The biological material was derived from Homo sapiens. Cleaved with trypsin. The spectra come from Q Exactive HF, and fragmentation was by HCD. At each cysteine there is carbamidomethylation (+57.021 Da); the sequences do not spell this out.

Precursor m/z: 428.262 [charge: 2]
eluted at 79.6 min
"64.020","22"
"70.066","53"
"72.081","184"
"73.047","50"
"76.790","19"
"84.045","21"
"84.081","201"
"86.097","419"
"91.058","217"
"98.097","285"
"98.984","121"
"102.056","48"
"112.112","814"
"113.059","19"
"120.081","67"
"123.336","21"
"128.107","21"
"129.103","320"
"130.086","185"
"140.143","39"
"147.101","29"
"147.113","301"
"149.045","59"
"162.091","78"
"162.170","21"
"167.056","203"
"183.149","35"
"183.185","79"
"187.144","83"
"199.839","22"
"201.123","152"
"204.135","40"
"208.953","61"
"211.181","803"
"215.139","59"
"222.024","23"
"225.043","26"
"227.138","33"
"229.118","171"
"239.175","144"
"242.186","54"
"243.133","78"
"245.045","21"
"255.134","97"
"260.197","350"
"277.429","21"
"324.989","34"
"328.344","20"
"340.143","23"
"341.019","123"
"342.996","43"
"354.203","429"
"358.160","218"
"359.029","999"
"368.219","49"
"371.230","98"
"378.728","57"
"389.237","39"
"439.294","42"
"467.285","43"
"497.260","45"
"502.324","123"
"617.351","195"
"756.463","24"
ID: no reliable match